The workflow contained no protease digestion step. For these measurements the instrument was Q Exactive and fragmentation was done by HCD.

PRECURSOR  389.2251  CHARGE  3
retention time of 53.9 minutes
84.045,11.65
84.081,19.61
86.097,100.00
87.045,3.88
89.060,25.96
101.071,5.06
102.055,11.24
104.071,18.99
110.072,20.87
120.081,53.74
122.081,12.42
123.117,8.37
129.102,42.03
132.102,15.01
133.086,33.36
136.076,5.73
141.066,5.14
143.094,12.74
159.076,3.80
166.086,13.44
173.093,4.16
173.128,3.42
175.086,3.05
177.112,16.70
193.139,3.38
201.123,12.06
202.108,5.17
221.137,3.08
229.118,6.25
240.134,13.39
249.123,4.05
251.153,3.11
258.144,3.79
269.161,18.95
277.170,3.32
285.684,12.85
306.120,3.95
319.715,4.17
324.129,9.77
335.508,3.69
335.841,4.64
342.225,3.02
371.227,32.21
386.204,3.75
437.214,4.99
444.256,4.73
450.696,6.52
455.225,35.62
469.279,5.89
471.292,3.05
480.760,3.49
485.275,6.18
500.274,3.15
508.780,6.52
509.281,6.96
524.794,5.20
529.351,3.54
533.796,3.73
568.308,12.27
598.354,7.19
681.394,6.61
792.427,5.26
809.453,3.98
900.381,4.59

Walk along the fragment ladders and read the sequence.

A precursor at m/z 389.2251 with charge 3+ means a neutral mass of 1164.653 Da.

In the y series, reading runs from the C-terminus and begins at water plus a proton (19.018):
y1 132.102: +113.084 = L/I
y2 269.161: +137.059 = H
y 455.225: +186.064 = maybe W, or A + D, or E + G; order not shown
y 568.308: +113.083 = L/I
y 681.394: +113.086 = L/I
y 809.453: +128.059 = Q
From: last y ion; to: whole peptide (MH+); difference: 356.21 = a stretch of undetermined residues

b series | from N-terminus | start H+ (1.007):
b2 229.118: +228.111 = maybe D + L/I, or E + V, or M + P; order not shown
b4 485.275: +256.157 = maybe K + Q; order not shown
b5 598.354: +113.079 = L/I

Given the precursor mass, the b ion at 229.118 and the y ion at 809.453 break bonds that are 128.10 apart: K

Partial sequence: <228.111>KQLL<186.064>HL. Any L could be I.

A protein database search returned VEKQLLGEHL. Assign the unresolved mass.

228.111: VE, 228.111 by calculation
186.064: GE, 186.064 by calculation
Calculated mass 1164.650 Da; observed 1164.653 Da.

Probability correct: 0.99
Interpreted peaks:
immonium E-H2O 84.045
immonium K-NH3 84.081
immonium L/I 86.097
immonium Q 101.071
immonium E 102.055
immonium H 110.072
y1 132.102
a2 201.123
b2 229.118
y2 269.161
GEH-H2O internal 306.120
GEH internal 324.129
EKQ internal 386.204
y4-H2O 437.214
y4 455.225
y8^2 469.279
b4 485.275
b9-H2O^2 508.780
b9-H2O^2 isotope 509.281
y9-H2O^2 524.794
y9^2 533.796
y5 568.308
b5 598.354
y6 681.394
y7-NH3 792.427
y7 809.453